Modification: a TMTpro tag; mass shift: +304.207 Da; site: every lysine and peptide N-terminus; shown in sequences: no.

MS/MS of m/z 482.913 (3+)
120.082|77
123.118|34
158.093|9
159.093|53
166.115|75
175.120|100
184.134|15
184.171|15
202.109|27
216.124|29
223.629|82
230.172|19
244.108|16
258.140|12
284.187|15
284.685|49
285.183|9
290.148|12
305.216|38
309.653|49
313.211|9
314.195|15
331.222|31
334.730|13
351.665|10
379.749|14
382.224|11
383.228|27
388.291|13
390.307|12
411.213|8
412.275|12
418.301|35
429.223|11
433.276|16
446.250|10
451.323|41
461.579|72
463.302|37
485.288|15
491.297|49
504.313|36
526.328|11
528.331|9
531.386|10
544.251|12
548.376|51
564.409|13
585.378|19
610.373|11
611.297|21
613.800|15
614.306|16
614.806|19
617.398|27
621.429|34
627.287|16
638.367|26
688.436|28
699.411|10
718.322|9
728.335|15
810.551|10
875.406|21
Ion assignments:
- 120.082: imm F
- 158.093: y1-NH3
- 159.093: imm W
- 166.115: y2++
- 175.120: y1
- 223.629: y3++
- 305.216: intact tag
- 313.211: y2-H2O
- 314.195: y2-NH3
- 331.222: y2
- 429.223: y3-NH3
- 446.250: y3
- 461.579: prec-CH4SO+++
- 463.302: a1
- 491.297: b1
- 544.251: y4-NH3
- 610.373: a2
- 638.367: b2
Putative IDs:
1) WFTM[Oxidation]DDRR: 0.95
PTMs: oxidation on M4; Theoretical neutral mass: 1445.7046 Da; Matched intensity: 44%; Backbone bonds with an ion: 5 of 7; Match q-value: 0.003; Source protein: ArfGAP with dual PH domains 1 (Adap1, E9PY16); Location: 274-281; Protein's organism: Mus musculus; Measured neutral mass: 1445.717 Da

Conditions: This one is from Mus musculus. Sample details: run type: fraction series; material: hippocampus; fraction: 12. Digestion: trypsin. Mass spectrometer: Orbitrap Exploris 480. Fragmentation method: HCD.